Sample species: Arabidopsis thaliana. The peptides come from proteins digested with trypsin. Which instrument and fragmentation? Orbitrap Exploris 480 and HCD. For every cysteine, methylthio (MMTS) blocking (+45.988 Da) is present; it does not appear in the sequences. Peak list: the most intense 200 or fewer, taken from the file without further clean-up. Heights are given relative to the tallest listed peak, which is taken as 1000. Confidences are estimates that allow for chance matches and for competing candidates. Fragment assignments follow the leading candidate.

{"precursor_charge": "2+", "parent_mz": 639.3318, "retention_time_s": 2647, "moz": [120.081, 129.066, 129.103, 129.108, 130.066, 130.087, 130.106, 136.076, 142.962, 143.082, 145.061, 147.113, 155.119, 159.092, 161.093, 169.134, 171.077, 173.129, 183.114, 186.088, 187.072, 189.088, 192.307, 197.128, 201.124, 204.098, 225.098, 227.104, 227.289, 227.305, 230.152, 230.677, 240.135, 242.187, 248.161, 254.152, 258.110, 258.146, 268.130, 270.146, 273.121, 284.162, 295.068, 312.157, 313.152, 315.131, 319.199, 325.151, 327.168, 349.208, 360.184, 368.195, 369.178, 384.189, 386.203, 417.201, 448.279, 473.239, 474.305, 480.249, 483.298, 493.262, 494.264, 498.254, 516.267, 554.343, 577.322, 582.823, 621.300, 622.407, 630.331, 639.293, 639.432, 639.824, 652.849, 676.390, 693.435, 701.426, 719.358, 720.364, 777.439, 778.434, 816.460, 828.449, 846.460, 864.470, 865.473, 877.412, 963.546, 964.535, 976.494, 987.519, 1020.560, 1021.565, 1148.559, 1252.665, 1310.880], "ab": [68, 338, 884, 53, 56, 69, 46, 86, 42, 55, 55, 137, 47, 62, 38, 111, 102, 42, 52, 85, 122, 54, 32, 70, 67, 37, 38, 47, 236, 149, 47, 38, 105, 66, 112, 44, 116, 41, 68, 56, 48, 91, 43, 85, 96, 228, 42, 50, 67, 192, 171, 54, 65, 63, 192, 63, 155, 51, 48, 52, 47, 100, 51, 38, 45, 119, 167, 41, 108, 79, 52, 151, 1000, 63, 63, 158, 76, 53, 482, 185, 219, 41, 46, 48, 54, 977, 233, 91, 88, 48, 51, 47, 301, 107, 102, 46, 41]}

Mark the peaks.
864.47: y8
129.10: y1-H2O
129.07: b2
1020.56: y10
865.47: y8 iso1
315.13: b4
777.44: y7
349.21: y3
577.32: y5
676.39: y6
448.28: y4
147.11: y1
258.11: b3
248.16: y2
1021.57: y10 iso1
963.55: y9
130.09: y1-NH3
417.20: int(STVE)
846.46: y8-H2O
630.33: parent-H2O++
230.15: y2-H2O

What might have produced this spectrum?
GAEGVSTVEVTTK (high, 99%)

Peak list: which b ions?
b2, b3 and b4.

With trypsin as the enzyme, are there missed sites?
No missed cleavages.